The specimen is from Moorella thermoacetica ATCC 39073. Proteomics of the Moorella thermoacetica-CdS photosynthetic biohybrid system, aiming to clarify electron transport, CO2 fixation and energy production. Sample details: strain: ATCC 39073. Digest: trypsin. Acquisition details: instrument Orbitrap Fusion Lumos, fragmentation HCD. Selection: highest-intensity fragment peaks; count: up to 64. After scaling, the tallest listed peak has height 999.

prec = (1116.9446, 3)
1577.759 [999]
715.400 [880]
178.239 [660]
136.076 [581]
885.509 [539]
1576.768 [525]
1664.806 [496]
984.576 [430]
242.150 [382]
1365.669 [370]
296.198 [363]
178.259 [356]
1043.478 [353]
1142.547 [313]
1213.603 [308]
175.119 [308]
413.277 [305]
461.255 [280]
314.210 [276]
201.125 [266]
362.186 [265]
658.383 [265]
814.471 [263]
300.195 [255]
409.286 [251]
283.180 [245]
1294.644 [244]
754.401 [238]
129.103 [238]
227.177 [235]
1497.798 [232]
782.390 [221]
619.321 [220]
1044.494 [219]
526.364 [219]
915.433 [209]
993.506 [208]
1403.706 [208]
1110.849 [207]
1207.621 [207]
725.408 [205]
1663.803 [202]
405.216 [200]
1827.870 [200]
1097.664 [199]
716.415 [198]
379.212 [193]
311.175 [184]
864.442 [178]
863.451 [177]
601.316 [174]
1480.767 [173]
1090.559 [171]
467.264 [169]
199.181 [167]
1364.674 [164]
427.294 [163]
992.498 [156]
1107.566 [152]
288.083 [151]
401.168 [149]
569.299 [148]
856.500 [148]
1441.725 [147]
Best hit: LLSLVPGKPYQEDGAVAIDGDLIVAVGPTAELK 0.90
Modifications: none
Molecular formula: C152H250N36O48
Monoisotopic mass: 3347.8228 Da
Cleavages seen: 11 of 32
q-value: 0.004
Observed mass: 3347.812 Da
Stretches of unproven order: P6-G14, A15-L22, P28-K33
Interpreted peaks: 129.103 (y1-H2O), 136.076 (immonium Y), 199.181 (a2), 227.177 (b2), 242.150 (int AVA), 283.180 (int PGK), 288.083 (int DGD), 296.198 (b3-H2O), 300.195 (int SLV), 314.210 (b3), 401.168 (int IDGD), 409.286 (b4-H2O), 413.277 (int LSLV), 427.294 (b4), 526.364 (b5), 658.383 (y6), 715.400 (y7), 814.471 (y8), 885.509 (y9), 984.576 (y10), 1097.664 (y11), 1480.767 (b14-NH3), 1497.798 (b14)